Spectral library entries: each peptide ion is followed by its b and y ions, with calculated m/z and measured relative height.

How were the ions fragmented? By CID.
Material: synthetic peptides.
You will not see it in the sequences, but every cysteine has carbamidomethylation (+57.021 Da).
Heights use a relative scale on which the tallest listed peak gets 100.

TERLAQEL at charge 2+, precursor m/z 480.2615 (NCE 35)
mass_to_charge=231.098; rel_int=9; id=b2,
mass_to_charge=261.145; rel_int=18; id=y2,
mass_to_charge=286.164; rel_int=1; id=b5(2+),
mass_to_charge=350.193; rel_int=9; id=b6(2+),
mass_to_charge=365.216; rel_int=1; id=y6(2+),
mass_to_charge=387.199; rel_int=18; id=b3,
mass_to_charge=389.203; rel_int=18; id=y3,
mass_to_charge=414.714; rel_int=100; id=b7(2+),
mass_to_charge=429.738; rel_int=1; id=y7(2+),
mass_to_charge=460.240; rel_int=6; id=y4,
mass_to_charge=500.283; rel_int=13; id=b4,
mass_to_charge=571.320; rel_int=44; id=b5,
mass_to_charge=573.324; rel_int=11; id=y5,
mass_to_charge=699.378; rel_int=83; id=b6,
mass_to_charge=729.425; rel_int=19; id=y6,
mass_to_charge=828.421; rel_int=37; id=b7,
mass_to_charge=858.468; rel_int=1; id=y7

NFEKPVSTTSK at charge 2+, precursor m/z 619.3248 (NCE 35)
mass_to_charge=234.145; rel_int=13; id=y2,
mass_to_charge=262.119; rel_int=14; id=b2,
mass_to_charge=262.140; rel_int=14; id=y5(2+),
mass_to_charge=311.674; rel_int=1; id=y6(2+),
mass_to_charge=335.193; rel_int=2; id=y3,
mass_to_charge=358.192; rel_int=1; id=b6(2+),
mass_to_charge=360.200; rel_int=1; id=y7(2+),
mass_to_charge=391.161; rel_int=25; id=b3,
mass_to_charge=401.708; rel_int=1; id=b7(2+),
mass_to_charge=424.248; rel_int=3; id=y8(2+),
mass_to_charge=436.240; rel_int=3; id=y4,
mass_to_charge=452.232; rel_int=1; id=b8(2+),
mass_to_charge=488.769; rel_int=4; id=y9(2+),
mass_to_charge=519.256; rel_int=2; id=b4,
mass_to_charge=523.272; rel_int=7; id=y5,
mass_to_charge=546.272; rel_int=1; id=b10(2+),
mass_to_charge=562.303; rel_int=14; id=y10(2+),
mass_to_charge=616.309; rel_int=1; id=b5,
mass_to_charge=622.341; rel_int=1; id=y6,
mass_to_charge=715.377; rel_int=2; id=b6,
mass_to_charge=719.393; rel_int=100; id=y7,
mass_to_charge=802.409; rel_int=1; id=b7,
mass_to_charge=847.488; rel_int=30; id=y8,
mass_to_charge=903.457; rel_int=2; id=b8,
mass_to_charge=976.531; rel_int=26; id=y9,
mass_to_charge=1004.505; rel_int=3; id=b9,
mass_to_charge=1091.537; rel_int=3; id=b10,
mass_to_charge=1123.599; rel_int=1; id=y10

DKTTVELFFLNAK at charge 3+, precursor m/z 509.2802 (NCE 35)
mass_to_charge=147.113; rel_int=1; id=y1,
mass_to_charge=166.600; rel_int=1; id=y3(2+),
mass_to_charge=173.092; rel_int=1; id=b3(2+),
mass_to_charge=218.150; rel_int=2; id=y2,
mass_to_charge=223.142; rel_int=1; id=y4(2+),
mass_to_charge=244.129; rel_int=7; id=b2,
mass_to_charge=273.150; rel_int=1; id=b5(2+),
mass_to_charge=296.676; rel_int=14; id=y5(2+),
mass_to_charge=332.193; rel_int=23; id=y3,
mass_to_charge=337.671; rel_int=11; id=b6(2+),
mass_to_charge=345.177; rel_int=1; id=b3,
mass_to_charge=370.211; rel_int=34; id=y6(2+),
mass_to_charge=394.213; rel_int=39; id=b7(2+),
mass_to_charge=426.753; rel_int=37; id=y7(2+),
mass_to_charge=445.277; rel_int=50; id=y4,
mass_to_charge=446.225; rel_int=14; id=b4,
mass_to_charge=467.748; rel_int=66; id=b8(2+),
mass_to_charge=491.274; rel_int=29; id=y8(2+),
mass_to_charge=540.808; rel_int=1; id=y9(2+),
mass_to_charge=541.282; rel_int=35; id=b9(2+),
mass_to_charge=545.293; rel_int=14; id=b5,
mass_to_charge=591.332; rel_int=2; id=y10(2+),
mass_to_charge=592.345; rel_int=100; id=y5,
mass_to_charge=597.824; rel_int=21; id=b10(2+),
mass_to_charge=641.856; rel_int=2; id=y11(2+),
mass_to_charge=654.845; rel_int=3; id=b11(2+),
mass_to_charge=674.336; rel_int=39; id=b6,
mass_to_charge=690.364; rel_int=6; id=b12(2+),
mass_to_charge=739.414; rel_int=58; id=y6,
mass_to_charge=787.420; rel_int=40; id=b7,
mass_to_charge=852.498; rel_int=10; id=y7,
mass_to_charge=934.488; rel_int=9; id=b8,
mass_to_charge=981.540; rel_int=1; id=y8,
mass_to_charge=1081.556; rel_int=1; id=b9

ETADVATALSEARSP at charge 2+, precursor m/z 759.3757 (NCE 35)
mass_to_charge=231.098; rel_int=1; id=b2,
mass_to_charge=302.135; rel_int=1; id=b3,
mass_to_charge=359.204; rel_int=12; id=y3,
mass_to_charge=380.203; rel_int=1; id=y7(2+),
mass_to_charge=417.162; rel_int=2; id=b4,
mass_to_charge=430.241; rel_int=22; id=y4,
mass_to_charge=466.246; rel_int=1; id=y9(2+),
mass_to_charge=516.230; rel_int=8; id=b5,
mass_to_charge=551.299; rel_int=1; id=y11(2+),
mass_to_charge=559.283; rel_int=19; id=y5,
mass_to_charge=587.267; rel_int=8; id=b6,
mass_to_charge=608.812; rel_int=2; id=y12(2+),
mass_to_charge=644.331; rel_int=9; id=y13(2+),
mass_to_charge=646.315; rel_int=47; id=y6,
mass_to_charge=658.328; rel_int=25; id=b13(2+),
mass_to_charge=688.315; rel_int=8; id=b7,
mass_to_charge=701.844; rel_int=100; id=b14(2+),
mass_to_charge=830.437; rel_int=16; id=y8,
mass_to_charge=872.436; rel_int=22; id=b9,
mass_to_charge=931.484; rel_int=21; id=y9,
mass_to_charge=959.468; rel_int=9; id=b10,
mass_to_charge=1002.521; rel_int=27; id=y10,
mass_to_charge=1088.511; rel_int=7; id=b11,
mass_to_charge=1101.590; rel_int=4; id=y11,
mass_to_charge=1159.548; rel_int=10; id=b12,
mass_to_charge=1216.617; rel_int=2; id=y12,
mass_to_charge=1287.654; rel_int=1; id=y13,
mass_to_charge=1315.649; rel_int=46; id=b13,
mass_to_charge=1402.681; rel_int=18; id=b14

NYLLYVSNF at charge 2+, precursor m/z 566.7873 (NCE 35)
mass_to_charge=166.086; rel_int=14; id=y1,
mass_to_charge=278.114; rel_int=3; id=b2,
mass_to_charge=280.129; rel_int=6; id=y2,
mass_to_charge=367.161; rel_int=59; id=y3,
mass_to_charge=391.198; rel_int=8; id=b3,
mass_to_charge=466.230; rel_int=32; id=y4,
mass_to_charge=504.282; rel_int=26; id=b4,
mass_to_charge=629.293; rel_int=22; id=y5,
mass_to_charge=667.345; rel_int=29; id=b5,
mass_to_charge=742.377; rel_int=6; id=y6,
mass_to_charge=766.413; rel_int=100; id=b6,
mass_to_charge=853.445; rel_int=7; id=b7,
mass_to_charge=855.461; rel_int=15; id=y7,
mass_to_charge=967.488; rel_int=37; id=b8,
mass_to_charge=1018.524; rel_int=1; id=y8

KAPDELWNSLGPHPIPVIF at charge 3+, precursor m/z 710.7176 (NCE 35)
mass_to_charge=279.170; rel_int=3; id=y2,
mass_to_charge=297.192; rel_int=1; id=b3,
mass_to_charge=378.239; rel_int=1; id=y3,
mass_to_charge=412.219; rel_int=1; id=b4,
mass_to_charge=420.716; rel_int=1; id=b7(2+),
mass_to_charge=475.292; rel_int=2; id=y4,
mass_to_charge=488.784; rel_int=1; id=y9(2+),
mass_to_charge=521.254; rel_int=1; id=b9(2+),
mass_to_charge=541.262; rel_int=1; id=b5,
mass_to_charge=545.326; rel_int=1; id=y10(2+),
mass_to_charge=577.796; rel_int=1; id=b10(2+),
mass_to_charge=588.842; rel_int=1; id=y11(2+),
mass_to_charge=606.306; rel_int=1; id=b11(2+),
mass_to_charge=645.864; rel_int=1; id=y12(2+),
mass_to_charge=654.833; rel_int=1; id=b12(2+),
mass_to_charge=685.428; rel_int=1; id=y6,
mass_to_charge=723.362; rel_int=1; id=b13(2+),
mass_to_charge=738.904; rel_int=1; id=y13(2+),
mass_to_charge=795.446; rel_int=1; id=y14(2+),
mass_to_charge=822.487; rel_int=1; id=y7,
mass_to_charge=828.431; rel_int=11; id=b15(2+),
mass_to_charge=840.425; rel_int=1; id=b7,
mass_to_charge=859.967; rel_int=1; id=y15(2+),
mass_to_charge=876.957; rel_int=1; id=b16(2+),
mass_to_charge=917.480; rel_int=1; id=y16(2+),
mass_to_charge=919.540; rel_int=1; id=y8,
mass_to_charge=926.491; rel_int=54; id=b17(2+),
mass_to_charge=954.468; rel_int=1; id=b8,
mass_to_charge=966.007; rel_int=1; id=y17(2+),
mass_to_charge=976.561; rel_int=1; id=y9,
mass_to_charge=983.033; rel_int=100; id=b18(2+),
mass_to_charge=1041.500; rel_int=1; id=b9,
mass_to_charge=1089.646; rel_int=1; id=y10,
mass_to_charge=1154.584; rel_int=1; id=b10,
mass_to_charge=1176.678; rel_int=1; id=y11,
mass_to_charge=1211.605; rel_int=1; id=b11,
mass_to_charge=1290.720; rel_int=1; id=y12,
mass_to_charge=1445.717; rel_int=1; id=b13,
mass_to_charge=1476.800; rel_int=1; id=y13